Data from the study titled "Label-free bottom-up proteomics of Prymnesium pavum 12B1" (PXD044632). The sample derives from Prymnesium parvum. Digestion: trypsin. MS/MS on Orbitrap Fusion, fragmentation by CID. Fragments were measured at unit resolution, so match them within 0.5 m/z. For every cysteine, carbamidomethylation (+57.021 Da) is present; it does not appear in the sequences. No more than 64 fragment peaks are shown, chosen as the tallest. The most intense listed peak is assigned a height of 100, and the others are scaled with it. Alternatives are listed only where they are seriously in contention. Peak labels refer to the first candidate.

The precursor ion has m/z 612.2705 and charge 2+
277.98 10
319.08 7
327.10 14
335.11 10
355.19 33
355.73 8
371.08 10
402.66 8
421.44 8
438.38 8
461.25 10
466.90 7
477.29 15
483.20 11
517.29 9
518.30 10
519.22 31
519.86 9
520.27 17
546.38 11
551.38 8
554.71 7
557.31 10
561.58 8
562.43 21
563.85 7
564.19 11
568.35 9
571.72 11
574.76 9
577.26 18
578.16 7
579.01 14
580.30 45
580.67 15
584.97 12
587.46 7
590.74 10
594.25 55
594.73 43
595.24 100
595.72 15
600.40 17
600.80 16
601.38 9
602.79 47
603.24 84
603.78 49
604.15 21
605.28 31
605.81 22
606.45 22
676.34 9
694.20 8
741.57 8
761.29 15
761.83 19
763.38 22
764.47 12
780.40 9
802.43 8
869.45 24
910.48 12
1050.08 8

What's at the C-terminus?
Lysine, symbol K.

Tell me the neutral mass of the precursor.
1222.526 Da, from (m/z − 1.00728) × 2.

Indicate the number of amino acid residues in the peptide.
Residue count: 13.

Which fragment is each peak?
y2 at 277.98; b4 at 461.25; y5 at 477.29; p-H2O++ at 603.24; y7 at 605.28; y8 or b7 at 676.34; y9 at 763.38; y9 13C at 764.47; y10 at 910.48

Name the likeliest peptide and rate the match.
TPDM(+15.99)SAGAGAAMK
Probability: 0.99
Alternatives: -